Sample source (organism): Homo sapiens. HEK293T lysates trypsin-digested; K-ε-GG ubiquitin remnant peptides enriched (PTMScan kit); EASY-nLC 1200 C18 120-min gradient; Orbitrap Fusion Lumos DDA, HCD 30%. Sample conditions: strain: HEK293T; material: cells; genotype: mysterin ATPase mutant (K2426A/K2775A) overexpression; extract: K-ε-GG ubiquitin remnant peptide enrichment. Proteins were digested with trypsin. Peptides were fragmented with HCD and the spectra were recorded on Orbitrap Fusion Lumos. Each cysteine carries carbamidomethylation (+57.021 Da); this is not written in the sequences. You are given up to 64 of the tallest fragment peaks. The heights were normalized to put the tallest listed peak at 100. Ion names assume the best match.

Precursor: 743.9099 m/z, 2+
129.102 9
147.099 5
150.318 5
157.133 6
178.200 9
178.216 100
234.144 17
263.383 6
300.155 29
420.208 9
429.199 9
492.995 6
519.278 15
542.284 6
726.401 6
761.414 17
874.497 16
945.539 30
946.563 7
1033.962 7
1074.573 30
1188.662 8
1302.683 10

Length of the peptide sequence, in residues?
A total of 13 residues.

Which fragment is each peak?
y2 +SK = 234.14, y4 +AD = 420.21, y5 +V = 519.28, y6 +K(gg) = 761.41, y7 +L = 874.50, y8 +A = 945.54, y9 +E = 1074.57, y11 +DL = 1302.68, b3 +LAD = 300.16, b5 +LE = 542.28, b7 +AL = 726.40, y1-H2O = 129.10, a2 = 157.13, int ADLE = 429.20

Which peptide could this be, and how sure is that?
LADLEALK(gg)VADSK
Confidence: near certain

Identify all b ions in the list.
b3, b5 and b7.

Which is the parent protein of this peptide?
Ribonuclease H2 subunit A (RNASEH2A, O75792), residues 57 to 69.

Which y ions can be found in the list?
y2, y4, y5, y6, y7, y8, y9 and y11.

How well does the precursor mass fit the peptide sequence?
theoretical_mz=743.9092; error=+0.9 ppm.